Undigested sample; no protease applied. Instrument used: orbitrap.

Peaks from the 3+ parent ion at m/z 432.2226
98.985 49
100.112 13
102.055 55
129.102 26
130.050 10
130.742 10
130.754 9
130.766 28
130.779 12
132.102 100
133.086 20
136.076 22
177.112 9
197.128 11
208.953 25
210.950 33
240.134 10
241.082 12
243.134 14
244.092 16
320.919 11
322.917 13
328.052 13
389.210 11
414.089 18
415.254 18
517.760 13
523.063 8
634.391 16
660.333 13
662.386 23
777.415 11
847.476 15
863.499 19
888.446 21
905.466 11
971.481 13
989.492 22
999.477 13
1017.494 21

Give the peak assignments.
{"132.10": "y1 +L", "662.39": "b5", "777.42": "b6 +D", "389.21": "b6^2", "905.47": "b7 +Q", "517.76": "b8^2 +E", "243.13": "y2-H2O", "240.13": "b2-H2O", "888.45": "b7-NH3", "1017.49": "b8-NH3", "634.39": "a5", "102.06": "immonium E", "136.08": "immonium Y"}

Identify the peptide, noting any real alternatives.
KEKYIDQEEL, confident

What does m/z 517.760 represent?
The identity of the m/z 517.760 peak is b8^2: the first 8 residues (KEKYIDQE), charge 2+.

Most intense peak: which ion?
You are looking at y1 at m/z 132.102, which corresponds to the last residue (L), charge 1+.